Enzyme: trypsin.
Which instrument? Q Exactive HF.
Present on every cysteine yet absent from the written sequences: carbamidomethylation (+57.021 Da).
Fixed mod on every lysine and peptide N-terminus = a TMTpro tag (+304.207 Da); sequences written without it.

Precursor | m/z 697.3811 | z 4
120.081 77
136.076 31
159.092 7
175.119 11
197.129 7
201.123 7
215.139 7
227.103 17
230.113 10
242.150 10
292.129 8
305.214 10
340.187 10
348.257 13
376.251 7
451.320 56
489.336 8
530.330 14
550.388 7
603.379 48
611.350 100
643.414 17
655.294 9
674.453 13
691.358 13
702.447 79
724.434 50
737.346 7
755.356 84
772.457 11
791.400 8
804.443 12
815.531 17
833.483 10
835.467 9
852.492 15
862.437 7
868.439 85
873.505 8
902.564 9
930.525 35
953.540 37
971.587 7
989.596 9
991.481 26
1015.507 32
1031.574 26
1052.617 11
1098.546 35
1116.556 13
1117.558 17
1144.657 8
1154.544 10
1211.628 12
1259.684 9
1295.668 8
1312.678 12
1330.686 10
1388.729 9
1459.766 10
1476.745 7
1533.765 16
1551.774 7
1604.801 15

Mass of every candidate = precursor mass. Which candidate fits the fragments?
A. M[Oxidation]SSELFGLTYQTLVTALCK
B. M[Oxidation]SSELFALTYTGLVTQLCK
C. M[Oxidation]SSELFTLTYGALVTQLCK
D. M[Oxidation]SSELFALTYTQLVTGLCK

C
Matched b and y ions per candidate: 6 for A, 9 for B, 11 for C and 6 for D.

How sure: high, 99%
Explained peaks: 451.320 [y1]; 611.350 [y2]; 724.434 [y3]; 852.492 [y4]; 953.540 [y5]; 1052.617 [y6]; 755.356 [b4]; 868.439 [b5]; 1015.507 [b6]; 1116.556 [b7]; 1330.686 [b9]; 835.467 [y4-NH3]; 691.358 [b4-CH4SO]; 737.346 [b4-H2O]; 804.443 [b5-CH4SO]; 1098.546 [b7-H2O]; 1211.628 [b8-H2O]; 1312.678 [b9-H2O]; 197.129 [int. TL-H2O]; 201.123 [int. VT]; 215.139 [int. TL]; 230.113 [int. TQ]; 242.150 [int. QL]; 292.129 [int. YGA]; 120.081 [Imm-F]; 136.076 [Imm-Y]; 305.214 [tag ion]; 1117.558 [b7 isotope]